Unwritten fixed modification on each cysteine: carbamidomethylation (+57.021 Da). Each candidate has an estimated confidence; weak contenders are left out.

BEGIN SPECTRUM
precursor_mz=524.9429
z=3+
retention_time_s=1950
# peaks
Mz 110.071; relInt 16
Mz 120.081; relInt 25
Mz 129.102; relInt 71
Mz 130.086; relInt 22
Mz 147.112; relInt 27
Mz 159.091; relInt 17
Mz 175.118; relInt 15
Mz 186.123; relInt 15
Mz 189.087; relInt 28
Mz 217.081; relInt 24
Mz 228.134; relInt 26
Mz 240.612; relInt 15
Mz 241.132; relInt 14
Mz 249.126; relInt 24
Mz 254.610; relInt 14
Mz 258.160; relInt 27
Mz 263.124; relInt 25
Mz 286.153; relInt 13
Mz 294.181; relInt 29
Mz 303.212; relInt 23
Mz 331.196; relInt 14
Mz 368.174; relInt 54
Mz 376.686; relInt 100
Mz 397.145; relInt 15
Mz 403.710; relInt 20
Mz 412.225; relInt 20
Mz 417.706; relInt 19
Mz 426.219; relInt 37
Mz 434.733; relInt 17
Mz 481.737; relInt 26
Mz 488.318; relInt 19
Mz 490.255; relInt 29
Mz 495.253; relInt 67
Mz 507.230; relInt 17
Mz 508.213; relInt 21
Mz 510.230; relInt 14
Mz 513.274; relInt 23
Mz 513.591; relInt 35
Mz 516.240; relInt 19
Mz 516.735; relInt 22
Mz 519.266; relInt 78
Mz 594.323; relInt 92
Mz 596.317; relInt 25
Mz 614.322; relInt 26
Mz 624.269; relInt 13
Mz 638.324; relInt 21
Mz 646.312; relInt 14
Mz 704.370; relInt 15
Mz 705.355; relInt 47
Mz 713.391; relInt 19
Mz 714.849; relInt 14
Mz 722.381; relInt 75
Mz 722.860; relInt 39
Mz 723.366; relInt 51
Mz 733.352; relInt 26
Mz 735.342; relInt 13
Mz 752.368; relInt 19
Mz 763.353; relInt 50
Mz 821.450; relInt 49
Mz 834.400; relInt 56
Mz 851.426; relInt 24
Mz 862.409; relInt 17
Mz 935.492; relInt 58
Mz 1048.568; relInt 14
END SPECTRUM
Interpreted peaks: {"y1": 147.112, "y2": 294.181, "y4": 495.253, "y5": 594.323, "y6": 722.381, "y7": 821.450, "y8": 935.492, "y9": 1048.568, "y13²⁺": 722.860, "b2": 186.123, "b5²⁺": 263.124, "b6": 638.324, "b7": 752.368, "b7²⁺": 376.686, "b8": 851.426, "b8²⁺": 426.219, "b9²⁺": 490.255, "y1-H2O": 129.102, "y1-NH3": 130.086, "y6-H2O": 704.370, "y6-NH3": 705.355, "b5-H2O": 507.230, "b5-NH3": 508.213, "b5-NH3²⁺": 254.610, "b7-NH3": 735.342, "b7-NH3²⁺": 368.174, "b8-NH3": 834.400, "b8-NH3²⁺": 417.706, "b9-NH3²⁺": 481.737, "prec-NH3³⁺": 519.266, "int. LN": 228.134, "int. GDSH": 397.145, "immonium H": 110.071, "immonium F": 120.081, "y13²⁺ iso1": 723.366}
Possible peptides: {"KGDSHLNVQVSNFK": "very strong"}
Bonds covered: 10 of 13
Organism: Homo sapiens
Measured neutral mass: 1571.807 Da
Residues whose order the peaks leave open: D3-H5, S11-N12

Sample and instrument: The specimen is from Homo sapiens. Tandem mass spectra were obtained by HCD.